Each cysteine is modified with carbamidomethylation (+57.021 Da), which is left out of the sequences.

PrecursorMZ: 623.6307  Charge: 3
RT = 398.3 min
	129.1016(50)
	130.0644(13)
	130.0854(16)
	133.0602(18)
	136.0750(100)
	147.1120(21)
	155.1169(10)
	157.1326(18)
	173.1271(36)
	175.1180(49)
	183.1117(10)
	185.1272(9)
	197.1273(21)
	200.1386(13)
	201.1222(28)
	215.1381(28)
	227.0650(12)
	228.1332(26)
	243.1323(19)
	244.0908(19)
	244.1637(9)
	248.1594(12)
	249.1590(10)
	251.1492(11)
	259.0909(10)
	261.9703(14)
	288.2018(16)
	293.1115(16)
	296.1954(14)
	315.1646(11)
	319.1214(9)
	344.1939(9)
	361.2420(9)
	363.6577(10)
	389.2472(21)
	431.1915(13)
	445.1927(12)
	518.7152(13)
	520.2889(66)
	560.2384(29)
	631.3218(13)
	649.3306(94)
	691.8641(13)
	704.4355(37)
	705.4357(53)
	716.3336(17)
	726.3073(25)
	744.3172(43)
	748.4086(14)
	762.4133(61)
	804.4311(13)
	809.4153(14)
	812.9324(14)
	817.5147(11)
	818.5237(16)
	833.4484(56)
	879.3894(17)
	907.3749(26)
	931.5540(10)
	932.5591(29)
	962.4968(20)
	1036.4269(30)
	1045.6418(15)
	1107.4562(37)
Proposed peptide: RCWGPSYEAIEMTLR
How sure: 99%
Close rivals: none found
Mods: only the fixed ones
Formula: C81H125N23O24S2
Calculated monoisotopic mass: 1867.8709 Da
Matched intensity: 56%
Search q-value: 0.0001
From protein: Uncharacterized protein (TRIADDRAFT_63461, B3RIV0)
Protein positions: 447-461
Order not fixed by the main ion series: R1-G4, P5-S6
Annotation: 175.1180 is y1, 288.2018 is y2, 389.2472 is y3, 520.2889 is y4, 649.3306 is y5, 762.4133 is y6, 833.4484 is y7, 962.4968 is y8, 560.2384 is b4, 744.3172 is b6, 907.3749 is b7, 1036.4269 is b8, 518.7152 is b8 2+, 1107.4562 is b9, 631.3218 is y5-H2O, 726.3073 is b6-H2O, 363.6577 is b6-H2O 2+, 445.1927 is b7-H2O 2+, 879.3894 is a7, 157.1326 is internal AI-CO, 185.1272 is internal AI, 197.1273 is internal TL-H2O, 215.1381 is internal TL, 243.1323 is internal IE, 293.1115 is internal YE, 136.0750 is immonium Y

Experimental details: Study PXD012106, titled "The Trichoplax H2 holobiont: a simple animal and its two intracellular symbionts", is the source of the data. The biological source of the sample is Trichoplax sp. H2. The sample: material: whole animals. The proteins were cleaved with trypsin. Fragmentation by HCD; spectra measured on Q Exactive.